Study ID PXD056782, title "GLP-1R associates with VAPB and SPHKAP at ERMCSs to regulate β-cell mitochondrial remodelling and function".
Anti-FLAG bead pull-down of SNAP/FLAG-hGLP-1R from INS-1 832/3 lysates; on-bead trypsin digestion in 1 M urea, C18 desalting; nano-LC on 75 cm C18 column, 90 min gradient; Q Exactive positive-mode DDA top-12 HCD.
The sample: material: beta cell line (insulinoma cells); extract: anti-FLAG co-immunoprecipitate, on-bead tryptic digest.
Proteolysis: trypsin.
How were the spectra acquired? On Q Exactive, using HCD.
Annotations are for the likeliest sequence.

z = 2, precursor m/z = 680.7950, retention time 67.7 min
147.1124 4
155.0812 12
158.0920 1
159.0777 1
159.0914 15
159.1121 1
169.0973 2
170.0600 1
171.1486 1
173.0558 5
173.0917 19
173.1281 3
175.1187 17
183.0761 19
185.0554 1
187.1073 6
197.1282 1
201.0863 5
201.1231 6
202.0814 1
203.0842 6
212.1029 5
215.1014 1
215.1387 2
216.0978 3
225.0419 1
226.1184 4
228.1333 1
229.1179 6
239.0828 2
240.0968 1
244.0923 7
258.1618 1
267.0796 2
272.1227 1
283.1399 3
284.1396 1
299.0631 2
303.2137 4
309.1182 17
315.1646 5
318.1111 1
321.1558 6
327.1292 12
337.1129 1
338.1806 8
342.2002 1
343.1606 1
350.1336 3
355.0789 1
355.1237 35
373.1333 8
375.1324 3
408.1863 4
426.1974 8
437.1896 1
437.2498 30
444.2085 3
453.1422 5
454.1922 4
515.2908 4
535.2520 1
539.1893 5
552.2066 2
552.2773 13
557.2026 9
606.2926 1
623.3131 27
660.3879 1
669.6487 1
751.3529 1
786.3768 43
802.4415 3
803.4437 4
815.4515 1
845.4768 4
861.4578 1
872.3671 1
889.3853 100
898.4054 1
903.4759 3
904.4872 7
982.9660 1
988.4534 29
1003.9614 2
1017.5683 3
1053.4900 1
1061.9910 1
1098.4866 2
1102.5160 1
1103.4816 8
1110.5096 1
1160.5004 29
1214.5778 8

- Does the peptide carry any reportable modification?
  No.

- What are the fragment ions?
  158.09 is y1-NH3; 173.06 is internal GD; 173.09 is a2; 175.12 is y1; 183.08 is b2-H2O; 187.11 is internal DV-CO; 201.09 is b2; 203.08 is internal VC; 215.10 is internal DV; 239.08 is internal CY-CO; 240.10 is b3-H2O; 244.09 is internal AGD; 267.08 is internal CY; 272.12 is internal GDV; 318.11 is internal DVC; 321.16 is y2-NH3; 338.18 is y2; 343.16 is internal AGDV; 350.13 is internal YAD; 355.12 is b4-H2O; 373.13 is b4; 375.13 is internal GDVC; 437.25 is y3; 453.14 is internal CYAD; 454.19 is b5-H2O; 535.25 is y4-NH3; 552.28 is y4; 557.20 is b6-H2O; 606.29 is y5-NH3; 623.31 is y5; 786.38 is y6; 872.37 is y7-NH3; 889.39 is y7; 988.45 is y8; 1103.48 is y9; 1160.50 is y10

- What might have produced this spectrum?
  EAGDVCYADVYR
Estimated confidence: confident, 99%